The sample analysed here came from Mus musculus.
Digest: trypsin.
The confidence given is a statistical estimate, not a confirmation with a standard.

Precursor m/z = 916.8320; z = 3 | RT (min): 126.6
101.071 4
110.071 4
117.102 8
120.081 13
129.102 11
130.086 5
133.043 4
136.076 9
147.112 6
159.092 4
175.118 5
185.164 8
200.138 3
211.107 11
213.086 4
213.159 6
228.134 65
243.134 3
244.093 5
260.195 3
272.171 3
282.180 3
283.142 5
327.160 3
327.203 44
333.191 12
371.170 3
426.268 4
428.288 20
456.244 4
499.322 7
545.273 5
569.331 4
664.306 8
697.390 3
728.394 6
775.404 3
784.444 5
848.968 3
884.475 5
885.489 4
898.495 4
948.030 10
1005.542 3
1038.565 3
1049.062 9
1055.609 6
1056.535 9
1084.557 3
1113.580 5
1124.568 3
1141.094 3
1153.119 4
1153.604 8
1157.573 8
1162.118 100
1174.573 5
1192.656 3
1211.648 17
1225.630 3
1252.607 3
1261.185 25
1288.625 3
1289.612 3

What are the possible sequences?
VQVVPESDVVEVYLHPGAVVFGRPR
Confidence: almost certain, 99%
Close rivals: nothing close

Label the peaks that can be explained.
101.071 = immonium Q, 110.071 = immonium H, 120.081 = immonium F, 136.076 = immonium Y, 175.118 = y1, 200.138 = a2, 211.107 = b2-NH3, 228.134 = b2, 272.171 = y2, 327.203 = b3, 426.268 = b4, 784.444 = y14++, 848.968 = y15++, 898.495 = y16++, 948.030 = y17++, 1005.542 = y18++, 1038.565 = y10-NH3, 1049.062 = y19++, 1055.609 = y10, 1113.580 = y20++, 1153.119 = y21-H2O++, 1153.604 = y21-NH3++, 1162.118 = y21++, 1192.656 = y11, 1211.648 = y22++, 1261.185 = y23++

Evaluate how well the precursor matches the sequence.
The error is -0.6 ppm relative to the theoretical m/z of 916.8326.

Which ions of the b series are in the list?
b2, b3 and b4.

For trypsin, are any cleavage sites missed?
No site was missed.